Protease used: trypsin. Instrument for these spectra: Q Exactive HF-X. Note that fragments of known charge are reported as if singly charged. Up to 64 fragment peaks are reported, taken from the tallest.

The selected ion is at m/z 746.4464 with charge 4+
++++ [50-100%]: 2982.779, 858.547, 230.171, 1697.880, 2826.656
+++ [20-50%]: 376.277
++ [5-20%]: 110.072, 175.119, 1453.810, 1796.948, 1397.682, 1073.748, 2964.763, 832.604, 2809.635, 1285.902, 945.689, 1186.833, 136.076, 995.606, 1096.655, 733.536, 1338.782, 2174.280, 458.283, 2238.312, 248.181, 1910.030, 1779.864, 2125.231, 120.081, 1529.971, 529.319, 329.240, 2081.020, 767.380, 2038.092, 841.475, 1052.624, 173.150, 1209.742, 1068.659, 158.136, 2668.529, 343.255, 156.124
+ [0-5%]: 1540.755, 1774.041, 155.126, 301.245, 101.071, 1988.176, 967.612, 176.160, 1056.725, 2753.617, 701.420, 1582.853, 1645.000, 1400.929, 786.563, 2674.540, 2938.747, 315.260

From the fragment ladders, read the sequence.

Precursor: m/z 746.4464; charge: 4+; neutral mass: 2981.756 Da.

y ladder (C-terminus first), start = water + proton (19.018):
y1 376.277: +357.259 = K(+229.16)
y2 733.536: +357.259 = K(+229.16)
y3 832.604: +99.068 = V
y4 945.689: +113.085 = L/I
y5 1073.748: +128.059 = Q
y6 1186.833: +113.085 = L/I
y7 1285.902: +99.069 = V
y8 1400.929: +115.027 = D
y9 1529.971: +129.042 = E
y10 1645.000: +115.029 = D
y11 1774.041: +129.041 = E
y13 1988.176: +214.135 = a gap that could be L/I + T
y14 2125.231: +137.055 = H
How far from the last y ion to MH+? 857.53 = an unread stretch

b-ion ladder, read starting at the N-terminus, from a single proton (1.007):
b1 329.240: +328.233 = V with the terminal +229.16
b ion 858.547: +529.307 = an unread stretch
b ion 995.606: +137.059 = H
b ion 1096.655: +101.049 = T
b ion 1209.742: +113.087 = L/I
b ion 1338.782: +129.040 = E
b ion 1453.810: +115.028 = D
b ion 1582.853: +129.043 = E
b ion 1697.880: +115.027 = D
b ion 1796.948: +99.068 = V
b ion 1910.030: +113.082 = L/I
b ion 2038.092: +128.062 = Q

So far the sequence reads (tmt)-V[529.307 Da]HTLEDEDVLQLVK(tmt)K(tmt), with masses in place of the unread parts. L = Leu or Ile.

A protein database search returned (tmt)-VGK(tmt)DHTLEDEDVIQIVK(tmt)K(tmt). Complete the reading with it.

GK(tmt)D weighs 529.306, for the gap of 529.307.
Calculated mass 2981.757 Da; observed 2981.756 Da.

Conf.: 0.99
Fragment matches:
376.277: y1+
733.536: y2+
832.604: y3+
945.689: y4+
1073.748: y5+
1186.833: y6+
1285.902: y7+
1400.929: y8+
1529.971: y9+
1645.000: y10+
1774.041: y11+
1988.176: y13+
2125.231: y14+
329.240: b1+
858.547: b4+
995.606: b5+
1096.655: b6+
1209.742: b7+
1338.782: b8+
1453.810: b9+
1582.853: b10+
1697.880: b11+
1796.948: b12+
1910.030: b13+
2038.092: b14+
1056.725: y5-NH3+
301.245: a1+
967.612: a5+
1068.659: a6+
2982.779: p+
101.071: Q immonium
110.072: H immonium
230.171: intact tag